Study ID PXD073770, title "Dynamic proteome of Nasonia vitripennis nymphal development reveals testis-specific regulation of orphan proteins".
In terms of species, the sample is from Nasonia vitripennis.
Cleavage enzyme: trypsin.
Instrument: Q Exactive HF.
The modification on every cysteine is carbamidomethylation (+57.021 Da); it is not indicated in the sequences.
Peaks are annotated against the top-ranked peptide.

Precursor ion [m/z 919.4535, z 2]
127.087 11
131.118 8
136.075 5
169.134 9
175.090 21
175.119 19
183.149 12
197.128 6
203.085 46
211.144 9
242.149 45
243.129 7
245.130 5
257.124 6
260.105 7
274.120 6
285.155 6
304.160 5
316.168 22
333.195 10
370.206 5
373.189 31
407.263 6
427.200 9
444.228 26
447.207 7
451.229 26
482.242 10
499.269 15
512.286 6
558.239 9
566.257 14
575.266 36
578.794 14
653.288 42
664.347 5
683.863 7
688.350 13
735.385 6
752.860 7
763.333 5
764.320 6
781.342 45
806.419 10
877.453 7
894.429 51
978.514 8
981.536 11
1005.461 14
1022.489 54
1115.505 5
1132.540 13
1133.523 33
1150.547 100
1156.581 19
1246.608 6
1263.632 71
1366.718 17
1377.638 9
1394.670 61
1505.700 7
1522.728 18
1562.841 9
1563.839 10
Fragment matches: 175.119 -> y1 +R | 304.160 -> y2 +E | 451.229 -> y3 +F | 566.257 -> y4 +D | 653.288 -> y5 +S | 781.342 -> y6 +Q | 894.429 -> y7 +L | 1022.489 -> y8 +Q | 1150.547 -> y9 +Q | 1263.632 -> y10 +I | 1394.670 -> y11 +M | 1522.728 -> y12 +Q | 203.085 -> b2 +AM | 316.168 -> b3 +L | 444.228 -> b4 +Q | 575.266 -> b5 +M | 688.350 -> b6 +I | 763.333 -> y6-H2O | 764.320 -> y6-NH3 | 1005.461 -> y8-NH3 | 1132.540 -> y9-H2O | 1133.523 -> y9-NH3 | 1246.608 -> y10-NH3 | 1377.638 -> y11-NH3 | 1505.700 -> y12-NH3 | 752.860 -> y12-H2O²⁺ | 427.200 -> b4-NH3 | 558.239 -> b5-NH3 | 175.090 -> a2 | 242.149 -> LQ internal | 245.130 -> ML internal | 257.124 -> QQ internal | 260.105 -> QM internal | 370.206 -> IQQ internal | 373.189 -> MLQ internal
Match: AMLQMIQQLQSDFER - almost certain
PTMs: none
Monoisotopic mass: 1836.8862 Da
Precursor mass error: +3.4 ppm
Explained intensity: 77%
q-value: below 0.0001
Another precursor seems to contribute: IEAGQVGINVPIPVPLPMFSFTGNKK (3+, m/z 918.51): 981.536 -> b10 | 1156.581 -> y10 | 1366.718 -> y12 | 1562.841 -> y14